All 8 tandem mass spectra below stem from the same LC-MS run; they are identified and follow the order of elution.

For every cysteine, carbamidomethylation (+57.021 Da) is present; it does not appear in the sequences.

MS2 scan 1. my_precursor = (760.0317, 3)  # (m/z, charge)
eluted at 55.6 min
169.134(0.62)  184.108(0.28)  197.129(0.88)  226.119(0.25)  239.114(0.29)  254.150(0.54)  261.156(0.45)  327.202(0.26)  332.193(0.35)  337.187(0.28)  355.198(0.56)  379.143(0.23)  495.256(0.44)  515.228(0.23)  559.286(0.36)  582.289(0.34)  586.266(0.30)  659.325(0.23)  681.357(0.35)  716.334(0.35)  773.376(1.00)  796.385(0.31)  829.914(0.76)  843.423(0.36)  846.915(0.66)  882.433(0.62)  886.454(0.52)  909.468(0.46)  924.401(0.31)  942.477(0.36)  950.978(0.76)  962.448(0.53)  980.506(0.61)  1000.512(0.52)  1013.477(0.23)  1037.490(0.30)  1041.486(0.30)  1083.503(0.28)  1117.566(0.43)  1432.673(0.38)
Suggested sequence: [Delta:H(2)C(2)]-LGGTCAFIDAEHALDVSYANK
How sure: high, 85%
Other possibilities: none found
Labelled peaks: a2 at 169.134 | b2 at 197.129 | b3 at 254.150 | y2 at 261.156 | a4 at 327.202 | y3 at 332.193 | b4-H2O at 337.187 | b4 at 355.198 | internal CAF at 379.143 | y4 at 495.256 | b5 at 515.228 | y10++ at 559.286 | y5 at 582.289 | b6 at 586.266 | y12++ at 659.325 | y6 at 681.357 | y14++ at 773.376 | y7 at 796.385 | y15++ at 846.915 | y16++ at 882.433 | y8 at 909.468 | y17++ at 962.448 | y9 at 980.506 | y19++ at 1041.486 | y10 at 1117.566 | y13 at 1432.673

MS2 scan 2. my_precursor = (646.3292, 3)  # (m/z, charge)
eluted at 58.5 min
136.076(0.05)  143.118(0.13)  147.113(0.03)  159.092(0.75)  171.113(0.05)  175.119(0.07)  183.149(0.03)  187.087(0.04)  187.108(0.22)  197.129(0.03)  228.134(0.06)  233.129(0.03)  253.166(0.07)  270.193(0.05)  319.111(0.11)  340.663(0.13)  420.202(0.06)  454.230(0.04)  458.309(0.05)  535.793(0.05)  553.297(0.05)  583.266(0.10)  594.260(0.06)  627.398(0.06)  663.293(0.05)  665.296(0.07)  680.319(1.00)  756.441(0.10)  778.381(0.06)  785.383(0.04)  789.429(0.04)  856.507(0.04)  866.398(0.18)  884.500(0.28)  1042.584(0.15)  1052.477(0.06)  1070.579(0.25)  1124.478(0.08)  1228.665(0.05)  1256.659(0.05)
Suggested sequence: LRPLFEQWWPYMNR via the M+1 peak
How sure: very high, 99%
Other possibilities: none found
Labelled peaks: imm. Y at 136.076 | imm. W at 159.092 | y1 at 175.119 | b2-NH3 at 253.166 | b2 at 270.193 | y5++ at 340.663 | y3 at 420.202 | b8++ at 535.793 | y4 at 583.266 | b5 at 627.398 | y5-NH3 at 663.293 | y5 at 680.319 | b6 at 756.441 | a7 at 856.507 | y6 at 866.398 | b7 at 884.500 | a8 at 1042.584 | y7 at 1052.477 | b8 at 1070.579 | a9 at 1228.665 | b9 at 1256.659

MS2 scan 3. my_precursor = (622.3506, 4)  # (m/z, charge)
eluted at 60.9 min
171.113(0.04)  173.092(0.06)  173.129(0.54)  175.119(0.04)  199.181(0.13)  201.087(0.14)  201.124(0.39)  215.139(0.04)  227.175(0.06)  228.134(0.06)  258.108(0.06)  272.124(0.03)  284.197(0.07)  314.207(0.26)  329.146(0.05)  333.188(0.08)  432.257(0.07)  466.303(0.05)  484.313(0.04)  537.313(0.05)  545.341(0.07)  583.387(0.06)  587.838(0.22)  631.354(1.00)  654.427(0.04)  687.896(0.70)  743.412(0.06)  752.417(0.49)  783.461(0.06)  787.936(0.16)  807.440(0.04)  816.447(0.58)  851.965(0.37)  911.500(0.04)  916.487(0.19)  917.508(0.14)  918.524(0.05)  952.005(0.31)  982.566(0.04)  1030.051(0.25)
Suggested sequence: SIIIGVAEAGAEISTRPFQLVTGR via the M+1 peak
How sure: very high, 99%
Other possibilities: none found
Labelled peaks: internal IG at 171.113 | internal AE-CO at 173.092 | a2 at 173.129 | y1 at 175.119 | internal II-CO at 199.181 | internal AE at 201.087 | b2 at 201.124 | internal II at 227.175 | internal GVA at 228.134 | internal EAG at 258.108 | internal AEA at 272.124 | internal IIG at 284.197 | b3 at 314.207 | internal AEAG at 329.146 | y3 at 333.188 | y4 at 432.257 | b5-H2O at 466.303 | b5 at 484.313 | y9++ at 537.313 | y5 at 545.341 | b6 at 583.387 | y10++ at 587.838 | y11++ at 631.354 | y12++ at 687.896 | y13-H2O++ at 743.412 | y13++ at 752.417 | b8 at 783.461 | y14++ at 787.936 | y15-H2O++ at 807.440 | y15++ at 816.447 | y16++ at 851.965 | y17++ at 916.487 | y18++ at 952.005 | b11 at 982.566 | y20++ at 1030.051

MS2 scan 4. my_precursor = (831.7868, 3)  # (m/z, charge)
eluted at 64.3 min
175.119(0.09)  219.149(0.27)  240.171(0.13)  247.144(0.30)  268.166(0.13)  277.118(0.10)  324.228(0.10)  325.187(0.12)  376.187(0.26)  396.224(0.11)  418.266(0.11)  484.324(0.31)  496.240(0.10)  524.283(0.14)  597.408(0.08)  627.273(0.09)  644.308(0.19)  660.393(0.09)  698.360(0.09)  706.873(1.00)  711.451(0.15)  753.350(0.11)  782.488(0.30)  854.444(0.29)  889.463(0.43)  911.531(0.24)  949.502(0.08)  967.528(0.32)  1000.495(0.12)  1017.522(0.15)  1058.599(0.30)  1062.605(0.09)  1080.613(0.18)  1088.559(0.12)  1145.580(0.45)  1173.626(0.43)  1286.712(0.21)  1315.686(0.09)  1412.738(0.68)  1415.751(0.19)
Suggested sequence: QIVGDMPLLIPGIGAQGGDIEATVK via the M+1 peak
How sure: high, 90%
Other possibilities: none found
Labelled peaks: internal IPG at 268.166 | internal PLL at 324.228 | internal PGIG at 325.187 | internal PGIGA at 396.224 | y4 at 418.266 | b5-NH3 at 496.240 | internal PGIGAQ at 524.283 | b6 at 644.308 | y6 at 660.393 | y15-NH3++ at 698.360 | y15++ at 706.873 | b8 at 854.444 | y9 at 889.463 | b9 at 967.528 | y10-NH3 at 1000.495 | y10 at 1017.522 | b10-H2O at 1062.605 | b10 at 1080.613 | y11 at 1088.559 | y12 at 1145.580 | y14 at 1315.686 | y15 at 1412.738

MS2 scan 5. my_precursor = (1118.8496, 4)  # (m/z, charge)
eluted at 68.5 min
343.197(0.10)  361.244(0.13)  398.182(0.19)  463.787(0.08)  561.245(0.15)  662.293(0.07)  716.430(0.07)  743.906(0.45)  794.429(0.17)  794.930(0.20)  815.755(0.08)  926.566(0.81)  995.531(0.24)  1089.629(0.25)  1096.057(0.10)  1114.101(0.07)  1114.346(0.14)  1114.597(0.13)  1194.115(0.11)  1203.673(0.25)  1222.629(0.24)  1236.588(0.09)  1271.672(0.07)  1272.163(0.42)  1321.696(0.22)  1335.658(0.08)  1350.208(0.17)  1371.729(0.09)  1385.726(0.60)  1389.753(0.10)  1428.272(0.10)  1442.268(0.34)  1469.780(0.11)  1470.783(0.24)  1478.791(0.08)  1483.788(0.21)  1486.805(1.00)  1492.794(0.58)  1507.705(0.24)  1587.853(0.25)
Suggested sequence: LLDGFRFEEEVGN[Deamidated]SLVVREPVGVVGAITPWNYPLNQITLK via the M+2 peak
How sure: high, 90%
Other possibilities: none found
Labelled peaks: internal QIT at 343.197 | y3 at 361.244 | internal PWN at 398.182 | y8++ at 463.787 | internal PWNY at 561.245 | y6 at 716.430 | y12++ at 743.906 | y13++ at 794.429 | y13++ isotope at 794.930 | y8 at 926.566 | b28+++ at 995.531 | y9 at 1089.629 | b19++ at 1096.057 | precursor-NH3++++ at 1114.101 | precursor-NH3++++ isotope at 1114.346 | precursor-NH3++++ 2nd isotope at 1114.597 | b21++ at 1194.115 | y10 at 1203.673 | b22++ at 1222.629 | b10 at 1236.588 | b23++ at 1272.163 | b24++ at 1321.696 | b11 at 1335.658 | b25++ at 1350.208 | b26++ at 1385.726 | y11 at 1389.753 | b27++ at 1442.268 | y12-NH3 at 1469.780 | y12-NH3 isotope at 1470.783 | b28-H2O++ at 1483.788 | y12 at 1486.805 | b28++ at 1492.794 | b13 at 1507.705 | y13 at 1587.853

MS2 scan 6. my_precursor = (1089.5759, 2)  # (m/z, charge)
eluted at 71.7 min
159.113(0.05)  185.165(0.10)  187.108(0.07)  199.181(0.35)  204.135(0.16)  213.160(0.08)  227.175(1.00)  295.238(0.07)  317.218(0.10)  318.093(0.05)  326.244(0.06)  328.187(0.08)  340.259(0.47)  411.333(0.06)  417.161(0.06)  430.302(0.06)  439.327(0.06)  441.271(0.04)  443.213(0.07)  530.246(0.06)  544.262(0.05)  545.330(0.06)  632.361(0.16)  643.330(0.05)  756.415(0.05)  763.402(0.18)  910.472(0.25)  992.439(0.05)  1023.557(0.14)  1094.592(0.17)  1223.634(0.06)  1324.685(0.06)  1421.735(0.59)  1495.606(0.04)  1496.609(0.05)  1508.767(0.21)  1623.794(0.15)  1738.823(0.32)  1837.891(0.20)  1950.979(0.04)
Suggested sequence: ILIVDDSPTEALFMSDLLGK via the M+1 peak
How sure: very high, 99%
Other possibilities: none found
Labelled peaks: internal IV-CO at 185.165 | y2-NH3 at 187.108 | a2 at 199.181 | y2 at 204.135 | internal IV at 213.160 | b2 at 227.175 | y3 at 317.218 | internal DDS at 318.093 | internal LIV at 326.244 | internal IVD at 328.187 | b3 at 340.259 | a4 at 411.333 | internal VDDS at 417.161 | y4 at 430.302 | b4 at 439.327 | internal LIVD at 441.271 | internal IVDD at 443.213 | y5 at 545.330 | y6 at 632.361 | b7 at 756.415 | y7 at 763.402 | y8 at 910.472 | y9 at 1023.557 | y10 at 1094.592 | y11 at 1223.634 | y12 at 1324.685 | y13 at 1421.735 | y14 at 1508.767 | y15 at 1623.794 | y16 at 1738.823 | y17 at 1837.891 | y18 at 1950.979

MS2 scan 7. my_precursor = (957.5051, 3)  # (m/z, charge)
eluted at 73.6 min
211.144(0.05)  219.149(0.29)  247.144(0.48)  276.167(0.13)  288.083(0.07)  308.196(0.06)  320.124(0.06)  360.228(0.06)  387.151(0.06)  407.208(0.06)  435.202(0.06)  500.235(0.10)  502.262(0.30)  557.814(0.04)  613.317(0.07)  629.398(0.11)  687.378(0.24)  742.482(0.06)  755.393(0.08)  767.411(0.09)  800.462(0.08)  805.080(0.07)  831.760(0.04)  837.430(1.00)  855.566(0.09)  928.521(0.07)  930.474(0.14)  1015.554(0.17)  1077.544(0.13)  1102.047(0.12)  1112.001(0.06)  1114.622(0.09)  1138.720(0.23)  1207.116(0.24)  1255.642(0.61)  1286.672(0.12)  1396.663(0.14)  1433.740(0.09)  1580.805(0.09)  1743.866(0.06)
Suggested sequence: VFLPPIGGMTLYFFGDVSQLGKPETR via the M+1 peak
How sure: very high, 99%
Other possibilities: none found
Labelled peaks: internal LP at 211.144 | a2 at 219.149 | b2 at 247.144 | y2 at 276.167 | internal LPP at 308.196 | internal FGD at 320.124 | b3 at 360.228 | y4 at 502.262 | y10++ at 557.814 | y6 at 687.378 | y7 at 800.462 | y23+++ at 837.430 | y8 at 928.521 | y9 at 1015.554 | y20++ at 1102.047 | y10 at 1114.622 | y22++ at 1207.116 | y23++ at 1255.642 | y12 at 1286.672 | y13 at 1433.740 | y14 at 1580.805 | y15 at 1743.866

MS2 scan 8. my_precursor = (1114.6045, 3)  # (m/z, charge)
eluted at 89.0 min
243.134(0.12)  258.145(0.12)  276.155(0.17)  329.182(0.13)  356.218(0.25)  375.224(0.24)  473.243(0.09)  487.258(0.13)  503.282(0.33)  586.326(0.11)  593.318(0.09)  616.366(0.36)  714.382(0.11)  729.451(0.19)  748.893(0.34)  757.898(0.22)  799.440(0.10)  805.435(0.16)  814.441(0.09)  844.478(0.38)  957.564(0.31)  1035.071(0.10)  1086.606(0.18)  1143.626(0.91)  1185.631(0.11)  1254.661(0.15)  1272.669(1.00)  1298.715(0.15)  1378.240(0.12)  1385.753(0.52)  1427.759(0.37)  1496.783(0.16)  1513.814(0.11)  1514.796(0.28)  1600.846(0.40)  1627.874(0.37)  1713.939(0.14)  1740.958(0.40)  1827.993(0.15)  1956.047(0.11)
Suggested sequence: ILEMVNVTERLESLLSQLEGEIDILQVEK via the M+1 peak
How sure: very high, 98%
Other possibilities: none found
Labelled peaks: internal LE at 243.134 | y2-H2O at 258.145 | y2 at 276.155 | internal LSQ at 329.182 | b3 at 356.218 | y3 at 375.224 | internal LEMV at 473.243 | b4 at 487.258 | y4 at 503.282 | b5 at 586.326 | b10++ at 593.318 | y5 at 616.366 | b12++ at 714.382 | y6 at 729.451 | b13-H2O++ at 748.893 | b13++ at 757.898 | b7 at 799.440 | b14-H2O++ at 805.435 | b14++ at 814.441 | y7 at 844.478 | y8 at 957.564 | b18++ at 1035.071 | y9 at 1086.606 | y10 at 1143.626 | b10 at 1185.631 | y11-H2O at 1254.661 | y11 at 1272.669 | b11 at 1298.715 | y24++ at 1378.240 | y12 at 1385.753 | b12 at 1427.759 | b13-H2O at 1496.783 | y13 at 1513.814 | b13 at 1514.796 | y14 at 1600.846 | b14 at 1627.874 | y15 at 1713.939 | b15 at 1740.958 | b16 at 1827.993 | b17 at 1956.047

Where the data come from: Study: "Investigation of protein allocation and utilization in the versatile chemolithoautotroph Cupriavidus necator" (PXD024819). In terms of species, the sample is from Cupriavidus necator H16. Sample conditions: strain: H16 (DSM 428); genome: GCA_000009285.2; material: whole cells; setting: chemostat steady state; medium: minimal medium, ammonium limitation (fructose carbon source); dilution rate: 0.25 per hour. Proteolysis: trypsin. Data were collected with HCD fragmentation on Q Exactive HF.